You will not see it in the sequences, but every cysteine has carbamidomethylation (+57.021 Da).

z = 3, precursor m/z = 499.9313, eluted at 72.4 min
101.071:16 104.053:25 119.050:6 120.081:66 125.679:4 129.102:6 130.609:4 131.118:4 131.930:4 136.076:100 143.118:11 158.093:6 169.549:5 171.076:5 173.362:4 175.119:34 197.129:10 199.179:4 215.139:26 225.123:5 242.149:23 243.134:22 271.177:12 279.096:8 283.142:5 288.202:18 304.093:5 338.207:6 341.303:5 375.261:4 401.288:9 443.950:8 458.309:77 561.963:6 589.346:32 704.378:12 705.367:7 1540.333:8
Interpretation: ELLQFYDMGIIR [99%]
Modified residues: none | Molecular formula: C69H108N16O19S | Theoretical neutral mass: 1496.7697 Da | Mass error: +1.6 ppm | Protein match: Flagellar protein FliL (fliL, Q56333) | Position in protein: 79-90 | Order not fixed by the main ion series: E1-L2, L3-Y6
Peaks accounted for: 136.076 Y immonium, 458.309 y(4), 120.081 F immonium, 175.119 y(1), 589.346 y(5), 215.139 a(2), 104.053 M immonium, 242.149 int. LQ, 243.134 b(2), 288.202 y(2), 101.071 Q immonium, 271.177 y(2)-NH3, 704.378 y(6), 401.288 y(3), 279.096 int. YD, 338.207 b(3)-H2O, 158.093 y(1)-NH3, 225.123 b(2)-H2O

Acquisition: Experimental condition: material: cell pellet. Proteolysis was carried out with trypsin. Instrument = Q Exactive.